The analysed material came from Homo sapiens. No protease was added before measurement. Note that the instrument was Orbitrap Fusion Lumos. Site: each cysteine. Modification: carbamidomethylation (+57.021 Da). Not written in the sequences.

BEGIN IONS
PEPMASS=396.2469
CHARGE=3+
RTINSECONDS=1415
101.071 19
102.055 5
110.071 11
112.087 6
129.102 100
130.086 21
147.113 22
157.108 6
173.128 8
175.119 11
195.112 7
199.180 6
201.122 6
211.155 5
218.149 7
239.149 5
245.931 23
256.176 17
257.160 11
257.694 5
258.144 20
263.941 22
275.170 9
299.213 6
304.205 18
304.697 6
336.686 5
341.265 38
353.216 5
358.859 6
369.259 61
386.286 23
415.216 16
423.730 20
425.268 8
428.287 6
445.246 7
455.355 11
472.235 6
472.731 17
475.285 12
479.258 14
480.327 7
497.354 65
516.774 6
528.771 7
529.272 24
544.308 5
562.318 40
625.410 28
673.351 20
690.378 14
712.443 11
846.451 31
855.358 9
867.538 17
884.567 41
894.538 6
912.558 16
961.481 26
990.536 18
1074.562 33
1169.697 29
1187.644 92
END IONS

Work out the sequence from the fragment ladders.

For the precursor at m/z 396.2469 in charge state 3+, the neutral mass is 1185.719 Da.

We read the y series from the C-terminus, starting from water plus a proton (19.018):
y1 147.113: +128.095 = K
y2 275.170: +128.057 = Q
y4 475.285: +200.115 = perhaps L/I + S, or T + V (order unknown)
y5 562.318: +87.033 = S
y6 690.378: +128.060 = Q
Between the last y ion and the whole peptide (MH+): 496.35 = a gap, not read here

The b series is read from the N-terminus and starts from a proton (1.007):
b2 256.176: +255.169 = perhaps R + V (order unknown)
b3 369.259: +113.083 = L/I
b4 497.354: +128.095 = K
b5 625.410: +128.056 = Q
b6 712.443: +87.033 = S
b8 912.558: +200.115 = perhaps L/I + S, or T + V (order unknown)
Last b ion to whole peptide (MH+, less water): 256.16 = perhaps K + Q (order unknown)

So far the sequence reads {255.169}LKQS{200.115}QK, with masses in place of the unread parts. I and L are not distinguished.

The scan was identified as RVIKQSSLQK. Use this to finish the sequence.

255.169 = RV (calculated 255.170)
200.115 = SL (calculated 200.116)
Total: 1185.719 Da calculated, 1185.719 Da from the precursor.

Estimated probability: 0.99
Peak assignments:
147.113 → y1
275.170 → y2
475.285 → y4
562.318 → y5
690.378 → y6
256.176 → b2
369.259 → b3
497.354 → b4
625.410 → b5
712.443 → b6
912.558 → b8
129.102 → y1-H2O
130.086 → y1-NH3
257.160 → y2-H2O
258.144 → y2-NH3
544.308 → y5-H2O
673.351 → y6-NH3
336.686 → y6-H2O^2+
239.149 → b2-NH3
480.327 → b4-NH3
304.205 → b5-H2O^2+
304.697 → b5-NH3^2+
341.265 → a3
884.567 → a8
101.071 → imm Q
112.087 → imm R-NH3